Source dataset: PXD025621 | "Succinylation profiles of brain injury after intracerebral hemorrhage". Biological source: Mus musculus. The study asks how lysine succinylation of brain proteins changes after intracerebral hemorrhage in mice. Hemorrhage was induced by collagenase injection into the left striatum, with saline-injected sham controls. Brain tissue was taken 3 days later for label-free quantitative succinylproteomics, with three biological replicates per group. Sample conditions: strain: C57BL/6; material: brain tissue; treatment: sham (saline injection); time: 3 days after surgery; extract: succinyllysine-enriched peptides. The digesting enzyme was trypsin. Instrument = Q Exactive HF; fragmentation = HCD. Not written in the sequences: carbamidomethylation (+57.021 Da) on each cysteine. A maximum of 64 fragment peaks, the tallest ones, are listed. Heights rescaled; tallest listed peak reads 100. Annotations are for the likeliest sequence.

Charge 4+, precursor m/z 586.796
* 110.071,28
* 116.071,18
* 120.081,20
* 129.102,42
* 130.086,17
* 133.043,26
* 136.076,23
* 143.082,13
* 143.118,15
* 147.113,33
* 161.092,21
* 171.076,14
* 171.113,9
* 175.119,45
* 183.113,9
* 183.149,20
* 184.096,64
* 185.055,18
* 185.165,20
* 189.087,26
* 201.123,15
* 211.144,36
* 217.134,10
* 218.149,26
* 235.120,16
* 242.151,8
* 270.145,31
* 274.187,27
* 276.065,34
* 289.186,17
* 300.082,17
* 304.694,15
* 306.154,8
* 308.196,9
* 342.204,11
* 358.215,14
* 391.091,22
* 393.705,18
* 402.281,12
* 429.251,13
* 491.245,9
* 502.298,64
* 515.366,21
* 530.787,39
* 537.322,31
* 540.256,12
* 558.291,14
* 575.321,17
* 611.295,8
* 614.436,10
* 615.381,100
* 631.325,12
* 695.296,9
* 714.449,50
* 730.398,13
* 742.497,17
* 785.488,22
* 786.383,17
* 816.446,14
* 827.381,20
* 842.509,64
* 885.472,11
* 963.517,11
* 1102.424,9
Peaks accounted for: 110.071 -> imm H; 133.043 -> imm C(cam); 136.076 -> imm Y; 161.092 -> a2; 171.076 -> b2-H2O; 175.119 -> y1; 189.087 -> b2; 242.151 -> internal LGA; 270.145 -> b3-H2O; 274.187 -> y2; 306.154 -> internal PHA; 308.196 -> y4++; 391.091 -> internal DCD; 491.245 -> b10-H2O++; 502.298 -> y3; 540.256 -> internal PHAYA; 615.381 -> y4; 695.296 -> b13++; 714.449 -> y5; 785.488 -> y6; 786.383 -> y14-NH3++; 842.509 -> y7
Top candidate: STVPHAYATADCDLGAVLK[+100.0160]VR - 90%
Mods: succinylation on K19
Elemental formula: C101H162N28O34S
Calculated monoisotopic mass: 2343.1529 Da
Matched intensity: 44%
Protein match: Pyruvate dehydrogenase protein X component, mitochondrial (Pdhx, Q8BKZ9)
Organism: Mus musculus
Stretches of unproven order: S1-T2, V3-D13